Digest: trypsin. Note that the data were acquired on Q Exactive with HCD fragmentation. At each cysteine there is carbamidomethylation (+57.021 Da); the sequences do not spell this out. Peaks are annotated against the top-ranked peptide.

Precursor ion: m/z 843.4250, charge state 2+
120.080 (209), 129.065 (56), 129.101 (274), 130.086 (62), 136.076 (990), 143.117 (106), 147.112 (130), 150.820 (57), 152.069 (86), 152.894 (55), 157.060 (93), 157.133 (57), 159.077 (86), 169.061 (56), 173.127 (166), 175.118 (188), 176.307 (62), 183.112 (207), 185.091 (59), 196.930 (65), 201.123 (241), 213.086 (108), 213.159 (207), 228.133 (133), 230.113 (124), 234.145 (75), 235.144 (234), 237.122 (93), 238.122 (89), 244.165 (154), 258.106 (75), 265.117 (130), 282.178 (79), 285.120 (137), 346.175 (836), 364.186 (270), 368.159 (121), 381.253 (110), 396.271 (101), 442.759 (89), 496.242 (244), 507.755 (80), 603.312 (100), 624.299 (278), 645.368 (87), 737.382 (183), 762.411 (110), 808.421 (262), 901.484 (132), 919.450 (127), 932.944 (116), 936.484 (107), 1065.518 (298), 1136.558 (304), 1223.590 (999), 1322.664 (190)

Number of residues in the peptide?
15 residues in total.

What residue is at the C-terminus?
Residue: lysine (K).

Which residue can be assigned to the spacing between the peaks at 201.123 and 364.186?
Measured gap 163.063 versus residue mass 163.063: a match to tyrosine (Y).

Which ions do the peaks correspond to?
1223.590 is y11, 136.076 is Y immonium, 346.175 is b3-H2O, 1136.558 is y10, 1065.518 is y9, 624.299 is y5, 129.101 is y1-H2O, 364.186 is b3, 808.421 is y7, 496.242 is y4, 201.123 is b2, 120.080 is F immonium, 183.112 is b2-H2O, 1322.664 is y12, 737.382 is y6, 173.127 is a2, 147.112 is y1, 265.117 is int TY, 919.450 is y8-NH3, 230.113 is int EQ-CO, 936.484 is y8, 603.312 is b6-H2O, 237.122 is int TY-CO, 159.077 is int SA, 258.106 is int EQ, 234.145 is y2, 130.086 is y1-NH3

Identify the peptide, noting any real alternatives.
VTYVSAEQALQDFSK
How sure: 99%
Next best: -

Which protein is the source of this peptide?
Cell division protein FtsX (HMP0721_2293, E6MJV8, Pseudoramibacter alactolyticus), residues 101 to 115.

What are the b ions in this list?
b2 and b3.